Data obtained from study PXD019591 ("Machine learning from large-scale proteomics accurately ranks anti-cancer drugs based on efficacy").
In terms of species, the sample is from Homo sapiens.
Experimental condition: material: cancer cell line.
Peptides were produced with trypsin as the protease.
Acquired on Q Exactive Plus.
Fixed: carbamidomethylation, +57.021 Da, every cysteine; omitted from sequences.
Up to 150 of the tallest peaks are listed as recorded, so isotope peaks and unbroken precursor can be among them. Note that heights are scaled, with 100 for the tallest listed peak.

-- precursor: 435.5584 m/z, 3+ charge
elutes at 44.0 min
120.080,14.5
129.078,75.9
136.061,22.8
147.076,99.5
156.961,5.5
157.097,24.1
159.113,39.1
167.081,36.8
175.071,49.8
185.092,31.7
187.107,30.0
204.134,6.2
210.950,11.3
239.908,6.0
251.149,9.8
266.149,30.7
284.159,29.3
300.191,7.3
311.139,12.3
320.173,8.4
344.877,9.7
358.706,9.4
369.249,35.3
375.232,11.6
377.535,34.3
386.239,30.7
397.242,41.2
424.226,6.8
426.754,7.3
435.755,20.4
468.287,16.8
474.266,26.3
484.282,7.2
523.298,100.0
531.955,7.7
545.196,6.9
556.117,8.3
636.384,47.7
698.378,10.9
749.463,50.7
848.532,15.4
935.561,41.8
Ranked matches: {"SSPSVLIHS[Phospho]LGK": "99%"}
PTMs: phosphorylation on S9
Precursor error: -0.3 ppm
Neutral mass: 1303.653 Da
Assignments: 204.134 (y2); 159.113 (y3^2); 311.139 (y5^2); 424.226 (y7^2); 377.535 (y10^3); 175.071 (b2); 187.107 (y2-17); 300.191 (y3-17); 386.239 (y4-98); 523.298 (y5-98); 636.384 (y6-98); 749.463 (y7-98); 848.532 (y8-98); 935.561 (y9-98); 468.287 (y9-98^2); 147.076 (a2); 157.097 (internal-SP-28); 167.081 (internal-SP-18); 185.092 (internal-SP); 251.149 (internal-IH); 266.149 (internal-PSV-18); 284.159 (internal-PSV); 397.242 (internal-PSVL)